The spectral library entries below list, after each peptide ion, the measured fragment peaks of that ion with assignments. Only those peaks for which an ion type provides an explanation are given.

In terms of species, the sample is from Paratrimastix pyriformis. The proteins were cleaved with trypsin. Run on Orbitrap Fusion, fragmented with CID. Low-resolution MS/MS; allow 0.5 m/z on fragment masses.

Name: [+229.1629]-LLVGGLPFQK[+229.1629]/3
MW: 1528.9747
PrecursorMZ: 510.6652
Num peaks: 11
374.9 100 y4^2
376.2 10 y1
391.8 6 b6^2
440.3 5 b7^2
577.9 3 b9^2
651.4 4 y3
669.4 8 b5
670.4 2 b5 13C
748.4 10 y4
749.4 3 y4 13C
782.5 48 b6
Confidence: 99%

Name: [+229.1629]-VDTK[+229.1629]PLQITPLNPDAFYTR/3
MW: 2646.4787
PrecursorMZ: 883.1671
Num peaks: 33
329.3 4 b1
444.3 21 b2
445.3 5 b2 13C
451.9 14 b4^2
557.0 14 b6^2
597.4 4 y10^2
621.1 82 b7^2
657.3 60 y5
658.4 21 y5 13C
677.6 54 b8^2
719.2 34 b9-18^2
728.2 100 b9^2
833.3 18 b11^2
851.4 5 y7-18
869.4 20 y7
902.7 7 b4
983.4 11 y8
984.6 7 y8 13C
996.5 51 b14^2
1096.6 4 y9
1103.0 36 y17^2
1160.5 13 y18^2
1193.7 48 y10
1240.8 4 b7
1294.7 20 y11
1295.8 18 y11 13C
1354.0 4 b8
1407.8 6 y12
1408.8 7 y12 13C
1455.0 9 b9
1456.0 5 b9 13C
1746.1 4 y15
1747.0 5 y15 13C
Confidence: 99%